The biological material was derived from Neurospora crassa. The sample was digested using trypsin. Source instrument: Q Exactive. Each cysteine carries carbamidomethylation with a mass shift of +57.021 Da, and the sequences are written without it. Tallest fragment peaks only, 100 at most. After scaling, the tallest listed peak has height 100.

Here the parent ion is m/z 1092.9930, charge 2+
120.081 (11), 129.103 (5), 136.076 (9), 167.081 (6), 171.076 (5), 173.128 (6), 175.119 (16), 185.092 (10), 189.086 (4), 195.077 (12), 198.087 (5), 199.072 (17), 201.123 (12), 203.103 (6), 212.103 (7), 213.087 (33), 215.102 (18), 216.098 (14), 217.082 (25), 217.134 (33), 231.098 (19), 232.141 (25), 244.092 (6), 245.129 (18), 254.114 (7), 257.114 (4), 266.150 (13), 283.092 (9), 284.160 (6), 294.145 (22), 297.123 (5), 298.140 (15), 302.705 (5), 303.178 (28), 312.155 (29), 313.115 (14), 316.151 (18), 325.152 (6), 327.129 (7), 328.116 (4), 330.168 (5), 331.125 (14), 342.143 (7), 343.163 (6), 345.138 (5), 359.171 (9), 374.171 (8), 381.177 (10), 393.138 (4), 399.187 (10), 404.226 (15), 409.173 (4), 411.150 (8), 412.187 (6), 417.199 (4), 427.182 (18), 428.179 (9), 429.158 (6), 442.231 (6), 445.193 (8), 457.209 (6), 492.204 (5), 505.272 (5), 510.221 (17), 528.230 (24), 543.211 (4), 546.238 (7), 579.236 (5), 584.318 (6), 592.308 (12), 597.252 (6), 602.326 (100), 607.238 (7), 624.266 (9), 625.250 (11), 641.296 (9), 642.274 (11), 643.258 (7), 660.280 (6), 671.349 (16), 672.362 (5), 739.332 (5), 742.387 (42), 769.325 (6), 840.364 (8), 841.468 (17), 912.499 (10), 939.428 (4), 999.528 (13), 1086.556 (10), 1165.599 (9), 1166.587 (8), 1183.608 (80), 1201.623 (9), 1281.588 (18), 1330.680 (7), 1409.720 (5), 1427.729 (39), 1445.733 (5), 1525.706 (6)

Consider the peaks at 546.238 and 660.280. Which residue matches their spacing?
Observed difference: 114.042. Matching residue: asparagine (N). Residue mass: 114.043.

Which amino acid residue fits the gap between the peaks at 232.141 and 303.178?
That is a gap of 71.037, so it matches alanine (A) (residue mass 71.037).

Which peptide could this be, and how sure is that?
ETVDTNPFPSSAVAS(ph)PTTAGR (very high)

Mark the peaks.
imm(F) at 120.081 | internal-PS-H2O at 167.081 | internal-TV-CO at 173.128 | y1 at 175.119 | internal-PS at 185.092 | internal-DT-CO at 189.086 | internal-TN-H2O at 198.087 | internal-DT-H2O at 199.072 | internal-TV at 201.123 | a2 at 203.103 | internal-NP at 212.103 | b2-H2O at 213.087 | internal-VD at 215.102 | internal-TN at 216.098 | internal-DT at 217.082 | internal-PF-CO at 217.134 | b2 at 231.098 | y2 at 232.141 | internal-PF at 245.129 | internal-TVD-H2O at 298.140 | y3 at 303.178 | b3-H2O at 312.155 | internal-DTN-H2O at 313.115 | internal-TVD at 316.151 | b3 at 330.168 | internal-DTN at 331.125 | internal-PSSA at 343.163 | internal-NPF at 359.171 | y4 at 404.226 | a4 at 417.199 | b4-H2O at 427.182 | internal-DTNP at 428.179 | internal-PSSAV at 442.231 | b4 at 445.193 | y5 at 505.272 | b5-H2O at 528.230 | b5 at 546.238 | y6-H2O at 584.318 | y13-H3PO4++ at 592.308 | y6 at 602.326 | y13++ at 641.296 | b6-H2O at 642.274 | b6-NH3 at 643.258 | b6 at 660.280 | y7-H3PO4 at 671.349 | b7-H2O at 739.332 | y8-H3PO4 at 742.387 | y7 at 769.325 | y8 at 840.364 | y10-H3PO4 at 912.499 | y9 at 939.428 | y11-H3PO4 at 999.528 | y12-H3PO4 at 1086.556 | y13-H3PO4 at 1183.608 | y13 at 1281.588 | y14-H3PO4 at 1330.680 | y15-H3PO4 at 1427.729 | y15 at 1525.706